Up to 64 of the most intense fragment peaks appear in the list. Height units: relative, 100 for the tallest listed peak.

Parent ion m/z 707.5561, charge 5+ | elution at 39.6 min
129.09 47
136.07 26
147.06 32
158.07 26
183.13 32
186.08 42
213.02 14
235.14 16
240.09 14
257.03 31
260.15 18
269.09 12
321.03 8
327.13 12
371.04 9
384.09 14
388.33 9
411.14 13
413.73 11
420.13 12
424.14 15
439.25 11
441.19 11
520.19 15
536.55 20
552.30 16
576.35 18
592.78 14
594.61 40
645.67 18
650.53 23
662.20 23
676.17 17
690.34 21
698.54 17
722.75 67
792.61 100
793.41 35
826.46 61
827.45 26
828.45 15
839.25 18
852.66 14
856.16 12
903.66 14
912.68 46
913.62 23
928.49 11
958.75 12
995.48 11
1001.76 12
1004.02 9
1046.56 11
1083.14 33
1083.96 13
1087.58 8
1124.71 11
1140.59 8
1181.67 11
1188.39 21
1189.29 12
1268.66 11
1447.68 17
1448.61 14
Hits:
1. NAAYGQGGGPDGNPLGGVQPHAAPGNESHPVLEKLK (0.90)
Mods: none | Explained intensity: 51% | Backbone bonds with an ion: 13 of 35 | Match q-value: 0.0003 | Protein: YTH domain-containing family protein (ythdf1.S, A0A974BTF5) | Location: 357-392
Ions assigned: {"129.09": "y1-H2O", "136.07": "Imm-Y", "147.06": "y1", "158.07": "a2", "186.08": "b2", "240.09": "b3-NH3", "257.03": "b3", "260.15": "y2", "388.33": "y3", "413.73": "y7++", "420.13": "b4", "662.20": "b7", "722.75": "y21+++", "792.61": "y23+++", "826.46": "y7", "827.45": "y7 13C", "912.68": "y17++", "1083.14": "y21++", "1140.59": "y35+++", "1188.39": "y23++", "1447.68": "y13", "1448.61": "y13 13C"}

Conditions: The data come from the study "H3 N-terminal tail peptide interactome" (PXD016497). Sample origin: Xenopus laevis. Experimental condition: material: egg extract; extract: biotinylated H3.3 N-terminal tail peptide pull-down, streptavidin beads. The proteins underwent trypsin digestion. The mass spectrometer used was Orbitrap Fusion, with HCD as the fragmentation method. Expect fragment mass errors of up to 0.5 m/z.